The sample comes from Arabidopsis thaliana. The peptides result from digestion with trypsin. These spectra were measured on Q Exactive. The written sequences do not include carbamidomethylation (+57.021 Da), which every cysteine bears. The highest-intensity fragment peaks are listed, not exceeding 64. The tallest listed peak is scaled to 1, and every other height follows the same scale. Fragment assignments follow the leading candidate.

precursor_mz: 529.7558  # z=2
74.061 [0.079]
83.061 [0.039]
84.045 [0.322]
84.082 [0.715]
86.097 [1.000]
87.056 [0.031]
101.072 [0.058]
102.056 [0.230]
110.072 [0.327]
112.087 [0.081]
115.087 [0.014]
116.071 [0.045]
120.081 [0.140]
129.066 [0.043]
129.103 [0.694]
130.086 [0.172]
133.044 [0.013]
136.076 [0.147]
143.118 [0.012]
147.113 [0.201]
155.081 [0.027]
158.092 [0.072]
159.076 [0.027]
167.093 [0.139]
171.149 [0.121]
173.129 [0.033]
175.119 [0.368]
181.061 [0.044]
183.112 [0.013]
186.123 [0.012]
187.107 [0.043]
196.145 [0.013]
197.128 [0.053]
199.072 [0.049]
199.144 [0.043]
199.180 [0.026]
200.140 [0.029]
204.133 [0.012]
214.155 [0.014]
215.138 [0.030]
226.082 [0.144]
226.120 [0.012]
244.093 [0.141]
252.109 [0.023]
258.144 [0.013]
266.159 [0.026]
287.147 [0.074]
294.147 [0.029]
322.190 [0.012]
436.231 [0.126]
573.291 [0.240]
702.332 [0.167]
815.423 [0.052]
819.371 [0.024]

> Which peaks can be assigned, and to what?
[(175.119, "y1+"), (322.190, "y2+"), (436.231, "y3+"), (573.291, "y4+"), (287.147, "y4++"), (702.332, "y5+"), (815.423, "y6+"), (244.093, "b2+"), (158.092, "y1-NH3+"), (226.082, "b2-H2O+"), (102.056, "a1+"), (252.109, "int HN"), (84.045, "imm(E-H2O)"), (86.097, "imm(L/I)"), (87.056, "imm(N)"), (110.072, "imm(H)"), (112.087, "imm(R-NH3)"), (120.081, "imm(F)")]

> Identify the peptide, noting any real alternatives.
ENLEHNFR
ID confidence: confident

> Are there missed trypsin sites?
The peptide contains none.